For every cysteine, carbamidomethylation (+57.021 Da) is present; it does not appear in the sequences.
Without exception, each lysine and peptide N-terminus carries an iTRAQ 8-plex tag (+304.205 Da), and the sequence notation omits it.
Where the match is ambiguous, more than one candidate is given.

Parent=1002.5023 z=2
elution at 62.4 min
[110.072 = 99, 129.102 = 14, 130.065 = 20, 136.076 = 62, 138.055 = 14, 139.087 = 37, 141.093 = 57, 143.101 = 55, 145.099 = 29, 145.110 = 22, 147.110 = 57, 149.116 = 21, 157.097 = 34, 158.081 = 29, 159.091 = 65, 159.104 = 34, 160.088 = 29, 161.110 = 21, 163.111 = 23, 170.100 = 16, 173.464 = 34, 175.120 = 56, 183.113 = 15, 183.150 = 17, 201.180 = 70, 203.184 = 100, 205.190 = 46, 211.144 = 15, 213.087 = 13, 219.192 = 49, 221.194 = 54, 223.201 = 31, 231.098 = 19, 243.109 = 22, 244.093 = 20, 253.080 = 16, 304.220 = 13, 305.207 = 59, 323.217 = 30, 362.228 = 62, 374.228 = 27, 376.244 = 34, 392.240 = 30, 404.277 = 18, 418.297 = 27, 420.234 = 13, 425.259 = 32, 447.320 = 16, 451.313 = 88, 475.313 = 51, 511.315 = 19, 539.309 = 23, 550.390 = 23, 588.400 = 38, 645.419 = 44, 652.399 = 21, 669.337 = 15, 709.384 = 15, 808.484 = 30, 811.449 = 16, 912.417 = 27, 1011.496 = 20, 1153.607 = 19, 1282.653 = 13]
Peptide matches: {"FSEYLLECPSAEVR": "toss-up"}
Identified fragments: 175.120 y1, 539.309 b2, 511.315 a2, 136.076 imm(Y)

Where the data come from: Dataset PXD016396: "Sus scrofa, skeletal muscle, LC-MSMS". The sample under study is from Sus scrofa domesticus. Sample details: run type: fraction series; strain: Duroc x Landrace x Large White crossbred; material: longissimus dorsi skeletal muscle; multiplexed diets: control (1.31% lysine), lysine deficiency (0.83% lysine), lysine rescue, pooled reference; fraction: 14. The proteins had been digested by trypsin. Which instrument and fragmentation? Orbitrap Fusion and HCD.